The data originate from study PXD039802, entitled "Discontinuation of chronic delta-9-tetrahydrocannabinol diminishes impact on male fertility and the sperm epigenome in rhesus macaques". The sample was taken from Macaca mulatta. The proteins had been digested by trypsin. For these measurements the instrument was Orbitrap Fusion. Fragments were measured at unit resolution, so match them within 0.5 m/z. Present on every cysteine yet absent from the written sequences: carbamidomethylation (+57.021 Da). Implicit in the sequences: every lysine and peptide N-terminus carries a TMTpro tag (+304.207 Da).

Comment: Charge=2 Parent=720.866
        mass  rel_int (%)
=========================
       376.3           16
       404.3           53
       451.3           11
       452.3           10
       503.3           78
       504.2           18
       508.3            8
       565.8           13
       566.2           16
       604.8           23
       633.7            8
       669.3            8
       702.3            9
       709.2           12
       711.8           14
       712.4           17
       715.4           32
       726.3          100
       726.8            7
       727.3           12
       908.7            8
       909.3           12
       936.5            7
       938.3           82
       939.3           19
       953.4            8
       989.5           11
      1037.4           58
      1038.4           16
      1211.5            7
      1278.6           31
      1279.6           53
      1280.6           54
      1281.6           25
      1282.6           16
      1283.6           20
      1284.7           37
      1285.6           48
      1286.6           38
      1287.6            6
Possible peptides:
1. VVPDCNNYR (99%)
PTMs: only the fixed ones | Chemical formula: C55[13C]7H98N16[15N]2O19S | Share of listed intensity explained: 51% | Cleavages seen: 5 of 8 | Source protein: Phosphatidylethanolamine binding protein 4 (PEBP4, F6S0N0) | Organism: Macaca mulatta | Precursor neutral mass: 1439.717 Da
Annotation: y5 726.3, y7 938.3, b2 503.3, y8 1037.4, b1 404.3, b4 715.4, y7+i 939.3, b2+i 504.2, y8+i 1038.4, a1 376.3, y4 566.2, precursor-H2O(2+) 711.8, y5-NH3 709.2, b6 989.5